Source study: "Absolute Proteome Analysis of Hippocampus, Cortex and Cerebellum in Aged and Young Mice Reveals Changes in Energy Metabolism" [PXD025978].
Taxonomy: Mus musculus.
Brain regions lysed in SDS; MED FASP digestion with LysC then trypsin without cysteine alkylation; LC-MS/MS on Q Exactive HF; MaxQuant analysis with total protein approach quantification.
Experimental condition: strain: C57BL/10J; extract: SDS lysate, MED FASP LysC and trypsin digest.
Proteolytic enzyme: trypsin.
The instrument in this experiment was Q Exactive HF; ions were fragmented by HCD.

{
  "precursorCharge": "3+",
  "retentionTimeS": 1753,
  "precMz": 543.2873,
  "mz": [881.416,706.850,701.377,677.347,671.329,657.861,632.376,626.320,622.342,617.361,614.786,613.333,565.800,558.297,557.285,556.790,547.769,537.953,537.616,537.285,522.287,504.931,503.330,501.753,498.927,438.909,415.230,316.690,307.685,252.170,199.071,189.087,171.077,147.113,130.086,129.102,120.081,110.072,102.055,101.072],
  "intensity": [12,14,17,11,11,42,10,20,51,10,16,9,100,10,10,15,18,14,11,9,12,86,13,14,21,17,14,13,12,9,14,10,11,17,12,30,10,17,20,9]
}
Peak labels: 147.11 [y(1)+]; 617.36 [y(5)+]; 626.32 [b(5)+]; 677.35 [b(11)++]; 129.10 [y(1)-H2O+]; 130.09 [y(1)-NH3+]; 547.77 [b(9)-H2O++]; 537.29 [precursor-H2O+++]; 537.62 [precursor-NH3+++]; 101.07 [imm Q]; 110.07 [imm H]; 120.08 [imm F]; 537.95 [precursor-NH3+++ M+1]
Best candidate: NARFHFTHTIQQK
Confidence: leaning